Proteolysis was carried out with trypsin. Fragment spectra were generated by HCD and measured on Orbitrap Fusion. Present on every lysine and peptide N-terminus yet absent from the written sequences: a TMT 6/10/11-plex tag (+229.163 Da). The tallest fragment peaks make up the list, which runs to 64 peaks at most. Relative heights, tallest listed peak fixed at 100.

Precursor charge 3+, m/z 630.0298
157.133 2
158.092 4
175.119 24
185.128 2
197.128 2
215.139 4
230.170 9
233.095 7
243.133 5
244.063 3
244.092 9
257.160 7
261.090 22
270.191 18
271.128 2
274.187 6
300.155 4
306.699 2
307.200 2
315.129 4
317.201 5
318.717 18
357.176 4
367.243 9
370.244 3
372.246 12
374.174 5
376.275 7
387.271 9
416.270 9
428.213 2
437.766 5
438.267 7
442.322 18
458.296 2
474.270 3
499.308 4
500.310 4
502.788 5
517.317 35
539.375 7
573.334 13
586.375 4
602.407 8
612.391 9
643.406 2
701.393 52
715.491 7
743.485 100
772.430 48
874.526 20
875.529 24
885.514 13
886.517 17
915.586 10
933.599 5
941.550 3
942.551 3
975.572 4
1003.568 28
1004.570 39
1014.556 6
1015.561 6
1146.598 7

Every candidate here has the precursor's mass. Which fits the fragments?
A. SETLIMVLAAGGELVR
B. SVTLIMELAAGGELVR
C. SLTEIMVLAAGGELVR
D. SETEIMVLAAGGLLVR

B - SVTLIMELAAGGELVR. Number of matched b and y ions: 9 for A, 14 for B, 9 for C and 4 for D.

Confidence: 99%
Peak annotations: 157.133: int LA-CO | 158.092: y1-NH3 | 175.119: y1 | 185.128: int LA | 197.128: int TL-H2O | 215.139: int TL | 230.170: intact tag | 233.095: int ME-CO | 243.133: int EL | 244.092: int GGE | 257.160: y2-NH3 | 261.090: int ME | 274.187: y2 | 300.155: int GEL | 315.129: int AGGE | 317.201: b1 | 357.176: int GGEL | 370.244: y3-NH3 | 374.174: int IME | 387.271: y3 | 416.270: b2 | 499.308: b3-H2O | 517.317: b3 | 573.334: y5 | 612.391: b4-H2O | 701.393: y7 | 715.491: a5 | 743.485: b5 | 772.430: y8 | 874.526: b6 | 885.514: y9 | 975.572: a7 | 1003.568: b7 | 1014.556: y10 | 1015.561: y10 M+1